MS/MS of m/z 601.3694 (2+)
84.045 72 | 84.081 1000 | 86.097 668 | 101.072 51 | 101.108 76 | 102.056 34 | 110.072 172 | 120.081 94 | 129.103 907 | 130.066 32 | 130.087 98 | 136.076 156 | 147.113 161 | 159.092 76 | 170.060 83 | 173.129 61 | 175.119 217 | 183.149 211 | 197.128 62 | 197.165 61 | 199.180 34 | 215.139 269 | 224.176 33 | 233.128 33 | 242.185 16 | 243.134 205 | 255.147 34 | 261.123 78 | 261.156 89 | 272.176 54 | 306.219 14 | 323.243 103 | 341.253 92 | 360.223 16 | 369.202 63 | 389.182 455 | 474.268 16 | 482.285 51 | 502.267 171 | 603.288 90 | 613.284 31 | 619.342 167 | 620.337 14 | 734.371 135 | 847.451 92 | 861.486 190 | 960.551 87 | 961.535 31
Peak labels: 147.113 (y1) | 261.156 (y2) | 360.223 (y3) | 861.486 (y7) | 960.551 (y8) | 242.185 (b2) | 341.253 (b3) | 129.103 (y1-H2O) | 130.087 (y1-NH3) | 224.176 (b2-H2O) | 323.243 (b3-H2O) | 101.108 (a1) | 389.182 (internal-PYQ) | 502.267 (internal-PYQI) | 84.045 (immonium Q-NH3) | 84.081 (immonium K-NH3) | 86.097 (immonium L/I) | 101.072 (immonium Q) | 136.076 (immonium Y)
Hits:
  KLVPYQIVNK [very strong, 99%]
Mods: none
Formula: C57H96N14O14
Precursor error: +1.0 ppm
Residues whose order the peaks leave open: K1-L2, P4-I7

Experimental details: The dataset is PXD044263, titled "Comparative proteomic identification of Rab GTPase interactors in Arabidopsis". The sample derives from Arabidopsis thaliana. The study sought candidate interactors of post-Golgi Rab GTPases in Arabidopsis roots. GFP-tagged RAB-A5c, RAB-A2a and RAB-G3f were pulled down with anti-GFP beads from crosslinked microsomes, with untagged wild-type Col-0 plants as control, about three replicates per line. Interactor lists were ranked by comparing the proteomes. The sample: strain: Col-0; material: roots; treatment: naphthyl acetic acid; dose: 5 µM; time: 3 days after treatment (17 days growth); medium: 0.3x Murashige and Skoog, 1% sucrose, liquid; extract: anti-GFP co-immunoprecipitation of crosslinked microsomes. The protease here was trypsin. Spectrometer: Q Exactive.